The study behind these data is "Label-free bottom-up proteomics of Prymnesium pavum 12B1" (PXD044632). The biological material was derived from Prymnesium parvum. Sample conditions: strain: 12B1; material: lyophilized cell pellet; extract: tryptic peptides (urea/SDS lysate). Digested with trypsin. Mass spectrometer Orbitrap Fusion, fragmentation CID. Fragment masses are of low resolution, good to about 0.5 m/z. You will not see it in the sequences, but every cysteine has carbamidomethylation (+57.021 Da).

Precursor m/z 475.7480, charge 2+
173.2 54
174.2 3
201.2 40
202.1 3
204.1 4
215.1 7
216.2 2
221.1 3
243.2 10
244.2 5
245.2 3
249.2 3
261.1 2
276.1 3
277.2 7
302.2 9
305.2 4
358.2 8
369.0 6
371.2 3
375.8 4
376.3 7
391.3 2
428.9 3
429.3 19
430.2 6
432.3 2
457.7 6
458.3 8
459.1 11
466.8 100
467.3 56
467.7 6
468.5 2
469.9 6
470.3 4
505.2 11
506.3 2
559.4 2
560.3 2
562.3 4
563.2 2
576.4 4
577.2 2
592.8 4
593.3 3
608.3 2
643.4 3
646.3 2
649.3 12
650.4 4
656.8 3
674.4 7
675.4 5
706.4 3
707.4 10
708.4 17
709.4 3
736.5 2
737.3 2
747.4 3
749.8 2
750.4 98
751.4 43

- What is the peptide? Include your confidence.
  SITSWATGK
Match probability: 99%

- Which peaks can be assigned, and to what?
  a2+ 173.2, b2+ 201.2, y2+ 204.1, b3+ 302.2, y3+ 305.2, y4-H2O+ 358.2, b4-H2O+ 371.2, y4+ 376.3, precursor-H2O++ 466.8, y5+ 562.3, y6+ 649.3, y6+ 13C 650.4, b7+ 747.4, y7+ 750.4, y7+ 13C 751.4

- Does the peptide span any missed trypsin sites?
  The peptide contains none.